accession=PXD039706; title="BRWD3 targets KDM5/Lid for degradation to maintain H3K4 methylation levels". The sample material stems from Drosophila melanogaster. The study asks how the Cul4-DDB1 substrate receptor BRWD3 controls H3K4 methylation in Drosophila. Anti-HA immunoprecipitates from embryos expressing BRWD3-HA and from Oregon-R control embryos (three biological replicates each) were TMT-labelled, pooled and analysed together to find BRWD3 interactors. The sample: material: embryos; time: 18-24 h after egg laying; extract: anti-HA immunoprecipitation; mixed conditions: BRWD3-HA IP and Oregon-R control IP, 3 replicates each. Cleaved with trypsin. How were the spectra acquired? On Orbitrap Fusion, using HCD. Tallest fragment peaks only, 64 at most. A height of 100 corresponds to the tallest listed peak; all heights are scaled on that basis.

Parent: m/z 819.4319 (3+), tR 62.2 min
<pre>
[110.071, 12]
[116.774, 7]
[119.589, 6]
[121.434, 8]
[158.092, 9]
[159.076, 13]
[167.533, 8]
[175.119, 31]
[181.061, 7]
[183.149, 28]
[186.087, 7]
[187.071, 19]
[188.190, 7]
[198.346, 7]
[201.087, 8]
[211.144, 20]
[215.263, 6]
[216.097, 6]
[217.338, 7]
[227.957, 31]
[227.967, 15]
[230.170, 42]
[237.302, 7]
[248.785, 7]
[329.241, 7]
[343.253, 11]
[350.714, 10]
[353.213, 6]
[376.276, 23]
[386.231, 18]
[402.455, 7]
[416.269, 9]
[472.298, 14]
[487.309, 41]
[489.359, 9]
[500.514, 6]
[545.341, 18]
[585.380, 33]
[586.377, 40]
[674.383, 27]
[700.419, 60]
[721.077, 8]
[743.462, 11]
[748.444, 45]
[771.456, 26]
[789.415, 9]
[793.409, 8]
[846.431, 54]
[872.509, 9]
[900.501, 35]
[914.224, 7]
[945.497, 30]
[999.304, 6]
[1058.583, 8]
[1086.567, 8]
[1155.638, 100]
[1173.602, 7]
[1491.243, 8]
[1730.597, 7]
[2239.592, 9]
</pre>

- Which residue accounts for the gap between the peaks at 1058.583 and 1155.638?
  A residue mass of 97.053, that of proline (P), matches the observed gap of 97.055.

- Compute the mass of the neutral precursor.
  The calculation (m/z − 1.00728) × 3 returns 2455.274 Da.

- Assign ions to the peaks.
  1155.638,y11
700.419,b5
846.431,y8
230.170,whole tag
487.309,b3
586.377,b4
900.501,b7
175.119,y1
945.497,y9
183.149,internal PL-CO
674.383,y6
771.456,b6
211.144,internal PL
187.071,internal EG
545.341,y5
159.076,internal SA
743.462,a6
872.509,a7
158.092,y1-NH3
416.269,b2
789.415,y7
1086.567,b9
201.087,internal AE
1058.583,y10
1173.602,b10
329.241,b1
186.087,internal NA
216.097,internal SQ

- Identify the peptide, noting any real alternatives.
  (tmt)-VSAVNAEGESQPLVGDESIVAR (prob. 99%)

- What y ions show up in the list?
  y1, y5, y6, y7, y8, y9, y10 and y11.